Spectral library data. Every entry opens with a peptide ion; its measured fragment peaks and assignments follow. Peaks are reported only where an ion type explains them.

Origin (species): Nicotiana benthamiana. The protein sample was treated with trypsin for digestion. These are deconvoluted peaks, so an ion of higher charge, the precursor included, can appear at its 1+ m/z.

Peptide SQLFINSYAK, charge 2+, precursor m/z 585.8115
- m/z: 120.081; Int: 0.25 [immonium F]
- m/z: 129.102; Int: 0.32 [y1-H2O+]
- m/z: 130.086; Int: 0.09 [y1-NH3+]
- m/z: 136.076; Int: 0.29 [immonium Y]
- m/z: 147.113; Int: 0.18 [y1+]
- m/z: 199.071; Int: 0.10 [b2-NH3+]
- m/z: 216.098; Int: 1.00 [b2+]
- m/z: 329.181; Int: 0.20 [b3+]
- m/z: 582.287; Int: 0.18 [y5+]
- m/z: 695.372; Int: 0.34 [y6+]
- m/z: 842.440; Int: 0.66 [y7+]
- m/z: 955.524; Int: 0.71 [y8+]
Probability: 99%